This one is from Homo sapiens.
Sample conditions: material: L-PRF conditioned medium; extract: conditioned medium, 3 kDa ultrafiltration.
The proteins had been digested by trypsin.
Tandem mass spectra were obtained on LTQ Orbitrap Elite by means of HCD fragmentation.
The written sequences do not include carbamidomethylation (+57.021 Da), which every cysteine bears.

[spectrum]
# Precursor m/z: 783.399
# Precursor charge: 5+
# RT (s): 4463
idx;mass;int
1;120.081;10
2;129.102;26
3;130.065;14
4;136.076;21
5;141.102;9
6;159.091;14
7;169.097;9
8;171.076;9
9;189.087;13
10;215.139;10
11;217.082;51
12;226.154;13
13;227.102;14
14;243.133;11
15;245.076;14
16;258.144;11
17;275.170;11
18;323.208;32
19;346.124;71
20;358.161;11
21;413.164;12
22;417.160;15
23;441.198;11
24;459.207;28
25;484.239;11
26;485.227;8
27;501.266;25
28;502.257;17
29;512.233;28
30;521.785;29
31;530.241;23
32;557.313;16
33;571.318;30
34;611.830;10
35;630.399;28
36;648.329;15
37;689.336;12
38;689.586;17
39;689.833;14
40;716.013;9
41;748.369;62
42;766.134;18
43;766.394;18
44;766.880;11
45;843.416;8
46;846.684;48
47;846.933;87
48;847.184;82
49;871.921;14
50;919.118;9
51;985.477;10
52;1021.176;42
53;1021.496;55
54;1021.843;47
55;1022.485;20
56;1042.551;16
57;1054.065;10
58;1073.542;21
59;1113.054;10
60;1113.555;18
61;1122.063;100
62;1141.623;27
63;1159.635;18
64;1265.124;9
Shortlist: {"TDELAPPKPPLPEGEVPPPRPPPPEEKDEEFPEQK": "highly likely"}
Formula: C177H270N42O58
Theoretical neutral mass: 3911.9469 Da
Share of listed intensity explained: 55%
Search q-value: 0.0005
Protein: Vinculin (VCL, P18206)
Measured neutral mass: 3911.959 Da
Specificity: one end was not made by the enzyme
Order not shown by the fragments: T1-D2, P6-K8, P9-L11, P12-E13, G14-V16, P18-E30, P32-E33, Q34-K35
What each peak is: 275.170 [y2] | 501.266 [y4] | 648.329 [y5] | 716.013 [y18^3] | 1122.063 [y19^2] | 748.369 [y19^3] | 843.416 [y22^3] | 1021.176 [y27^3] | 217.082 [b2] | 346.124 [b3] | 459.207 [b4] | 530.241 [b5] | 1159.635 [b11] | 129.102 [y1-H2O] | 258.144 [y2-NH3] | 484.239 [y4-NH3] | 1113.054 [y19-H2O^2] | 441.198 [b4-H2O] | 512.233 [b5-H2O] | 1141.623 [b11-H2O] | 571.318 [b11-H2O^2] | 189.087 [a2] | 141.102 [int(AP-CO)] | 169.097 [int(AP)] | 215.139 [int(EL-CO)] | 226.154 [int(PK)] | 227.102 [int(PE)] | 243.133 [int(EL)] | 245.076 [int(DE)] | 323.208 [int(PPK)] | 358.161 [int(DEL)] | 413.164 [int(PEGE)] | 630.399 [int(PPKPPL)] | 120.081 [Imm-F] | 1113.555 [y19-H2O^2 13C]